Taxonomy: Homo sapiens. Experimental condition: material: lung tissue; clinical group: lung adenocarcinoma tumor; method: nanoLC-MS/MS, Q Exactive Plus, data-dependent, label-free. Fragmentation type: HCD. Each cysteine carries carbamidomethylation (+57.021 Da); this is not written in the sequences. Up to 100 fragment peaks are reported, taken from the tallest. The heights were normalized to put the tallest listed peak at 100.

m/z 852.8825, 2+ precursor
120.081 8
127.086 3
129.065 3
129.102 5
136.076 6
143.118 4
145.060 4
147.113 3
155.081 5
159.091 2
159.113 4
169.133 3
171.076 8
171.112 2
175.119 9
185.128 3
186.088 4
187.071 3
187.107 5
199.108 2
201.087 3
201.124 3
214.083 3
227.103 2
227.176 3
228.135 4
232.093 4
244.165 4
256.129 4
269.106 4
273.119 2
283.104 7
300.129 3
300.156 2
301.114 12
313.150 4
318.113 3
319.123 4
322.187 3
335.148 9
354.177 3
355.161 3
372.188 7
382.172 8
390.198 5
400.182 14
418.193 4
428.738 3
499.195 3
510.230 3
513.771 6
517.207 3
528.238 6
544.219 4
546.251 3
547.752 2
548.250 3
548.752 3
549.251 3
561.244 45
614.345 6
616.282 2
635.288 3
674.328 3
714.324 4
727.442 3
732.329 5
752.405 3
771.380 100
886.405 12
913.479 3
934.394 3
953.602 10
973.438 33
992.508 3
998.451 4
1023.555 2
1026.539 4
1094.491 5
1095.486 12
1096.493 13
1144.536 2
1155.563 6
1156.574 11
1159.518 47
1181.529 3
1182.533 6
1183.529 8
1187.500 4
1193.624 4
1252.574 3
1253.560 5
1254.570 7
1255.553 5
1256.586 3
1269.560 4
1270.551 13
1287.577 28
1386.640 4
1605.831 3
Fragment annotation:
m/z 175.119: y1
m/z 335.148: y2
m/z 561.244: y4
m/z 674.328: y5
m/z 771.380: y6
m/z 886.405: y7
m/z 973.438: y8
m/z 1159.518: y9
m/z 1287.577: y10
m/z 1386.640: y11
m/z 145.060: b2
m/z 232.093: b3
m/z 319.123: b4
m/z 418.193: b5
m/z 546.251: b6
m/z 732.329: b7
m/z 934.394: b9
m/z 544.219: y4-NH3
m/z 1269.560: y10-H2O
m/z 1270.551: y10-NH3
m/z 635.288: y10-H2O 2+
m/z 214.083: b3-H2O
m/z 301.114: b4-H2O
m/z 400.182: b5-H2O
m/z 528.238: b6-H2O
m/z 714.324: b7-H2O
m/z 390.198: a5
m/z 159.113: internal SV-CO
m/z 187.107: internal SV
m/z 199.108: internal PE-CO
m/z 227.103: internal PE
m/z 228.135: internal VQ
m/z 517.207: internal QWSD
m/z 159.091: immonium W
Sequence: SGSSVQWSDPLPECR
Chance of being right: 0.99
Other contenders: none
Mods: only the fixed ones
Formula: C71H109N21O26S
Share of listed intensity explained: 58%
Bonds covered: 12 of 14
Protein's organism: Homo sapiens
Precursor neutral mass: 1703.750 Da